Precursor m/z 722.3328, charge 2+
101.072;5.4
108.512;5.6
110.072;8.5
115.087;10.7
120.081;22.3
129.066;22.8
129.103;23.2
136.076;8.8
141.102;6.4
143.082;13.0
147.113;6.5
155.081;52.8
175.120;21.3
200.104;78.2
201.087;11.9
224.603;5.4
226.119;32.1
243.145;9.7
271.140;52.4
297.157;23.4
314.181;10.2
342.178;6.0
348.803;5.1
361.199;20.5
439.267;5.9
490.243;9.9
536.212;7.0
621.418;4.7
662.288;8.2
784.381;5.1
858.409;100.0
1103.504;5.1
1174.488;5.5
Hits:
* AGAAAEDPVGDEWR (probable)
Formula: C61H90N18O23
Precursor mass error: +5.8 ppm
Cleavages seen: 9 of 13
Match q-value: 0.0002
From protein: DM2 domain-containing protein (SMACR_07805, A0A8S8ZKA4)
Peaks accounted for:
  101.072 a2+
  115.087 internal AA-CO
  129.066 b2+
  143.082 internal AA
  175.120 y1+
  200.104 b3+
  201.087 internal AE
  243.145 a4+
  271.140 b4+
  314.181 a5+
  342.178 b5+
  361.199 y2+
  490.243 y3+
  662.288 y5+
  858.409 y7+

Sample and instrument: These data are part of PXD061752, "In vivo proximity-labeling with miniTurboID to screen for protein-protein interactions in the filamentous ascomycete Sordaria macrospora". Origin (species): Sordaria macrospora. Experimental condition: material: mycelium, biotin affinity-enriched proteins; medium: Biomalt maize medium. The protease used was trypsin. For these measurements the instrument was Q Exactive HF. Multiply charged fragments may be listed at their singly charged m/z, since the data were charge-deconvoluted.